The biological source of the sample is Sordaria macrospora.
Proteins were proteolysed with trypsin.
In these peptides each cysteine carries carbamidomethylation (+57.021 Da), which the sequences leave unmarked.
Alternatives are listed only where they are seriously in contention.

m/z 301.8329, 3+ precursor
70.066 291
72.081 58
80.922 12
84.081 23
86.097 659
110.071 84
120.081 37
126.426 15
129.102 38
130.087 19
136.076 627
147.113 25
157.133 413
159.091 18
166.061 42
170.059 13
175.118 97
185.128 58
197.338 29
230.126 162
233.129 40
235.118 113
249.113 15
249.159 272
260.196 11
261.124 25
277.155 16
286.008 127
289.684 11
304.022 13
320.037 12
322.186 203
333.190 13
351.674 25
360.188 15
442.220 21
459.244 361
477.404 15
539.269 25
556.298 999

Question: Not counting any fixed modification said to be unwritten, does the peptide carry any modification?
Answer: No, nothing to report.

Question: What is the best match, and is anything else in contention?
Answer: ALYPHFR
Certainty: confident, 99%
Not ruled out: none close

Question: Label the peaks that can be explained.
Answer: y4 at 556.298, imm L/I at 86.097, imm Y at 136.076, a2 at 157.133, y3 at 459.244, imm P at 70.066, internal-LY-28 at 249.159, y2 at 322.186, y3^2+ at 230.126, internal-PH at 235.118, y1 at 175.118, imm H at 110.071, b2 at 185.128, internal-YP-28 at 233.129, imm F at 120.081, y4-17 at 539.269, y5-17^2+ at 351.674, internal-YP at 261.124, y3-17 at 442.220, internal-LY at 277.155, y5^2+ at 360.188